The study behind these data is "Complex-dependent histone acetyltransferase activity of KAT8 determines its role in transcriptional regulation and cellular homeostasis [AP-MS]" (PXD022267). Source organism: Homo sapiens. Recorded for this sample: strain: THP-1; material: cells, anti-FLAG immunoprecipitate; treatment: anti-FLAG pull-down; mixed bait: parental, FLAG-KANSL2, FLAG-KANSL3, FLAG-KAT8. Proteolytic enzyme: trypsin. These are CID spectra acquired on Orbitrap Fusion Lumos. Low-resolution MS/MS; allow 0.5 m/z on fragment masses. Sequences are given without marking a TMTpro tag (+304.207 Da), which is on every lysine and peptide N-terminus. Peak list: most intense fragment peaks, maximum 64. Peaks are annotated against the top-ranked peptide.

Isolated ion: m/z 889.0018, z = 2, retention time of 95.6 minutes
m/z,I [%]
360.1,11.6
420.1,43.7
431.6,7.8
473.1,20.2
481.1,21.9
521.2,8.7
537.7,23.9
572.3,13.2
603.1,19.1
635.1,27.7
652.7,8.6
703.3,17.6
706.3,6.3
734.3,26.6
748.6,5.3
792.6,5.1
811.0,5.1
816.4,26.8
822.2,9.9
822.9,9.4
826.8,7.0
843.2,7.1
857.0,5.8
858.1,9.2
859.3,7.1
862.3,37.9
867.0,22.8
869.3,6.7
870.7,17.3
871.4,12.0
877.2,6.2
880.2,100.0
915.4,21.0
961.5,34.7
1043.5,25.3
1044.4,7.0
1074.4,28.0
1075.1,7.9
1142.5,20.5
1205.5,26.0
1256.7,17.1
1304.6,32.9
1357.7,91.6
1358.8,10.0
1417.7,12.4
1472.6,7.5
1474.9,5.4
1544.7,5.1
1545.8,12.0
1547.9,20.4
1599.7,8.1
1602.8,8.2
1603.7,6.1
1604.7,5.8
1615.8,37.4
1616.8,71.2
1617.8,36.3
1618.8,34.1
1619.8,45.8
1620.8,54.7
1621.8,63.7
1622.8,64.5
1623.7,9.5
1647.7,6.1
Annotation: 360.1 (y4); 473.1 (y5); 572.3 (y6); 703.3 (y7); 816.4 (y8); 915.4 (y9); 1043.5 (y10); 1142.5 (y11); 1256.7 (y12); 1357.7 (y13); 420.1 (b1); 521.2 (b2); 635.1 (b3); 734.3 (b4); 862.3 (b5); 961.5 (b6); 1074.4 (b7); 1205.5 (b8); 1304.6 (b9); 1417.7 (b10); 1545.8 (b12); 1602.8 (b13); 706.3 (a4); 880.2 (p-H2O++); 1044.4 (y10 iso1); 1358.8 (y13 iso1); 1603.7 (b13 iso1)
Ranked matches: {"DTNVQVLMVLGAGR": "almost certain, 99%"}
Modifications: only the fixed ones | Elemental formula: C70[13C]7H134N20[15N]2O23S | Intensity explained: 50% | Observed mass: 1775.989 Da | Residues whose order the peaks leave open: G11-A12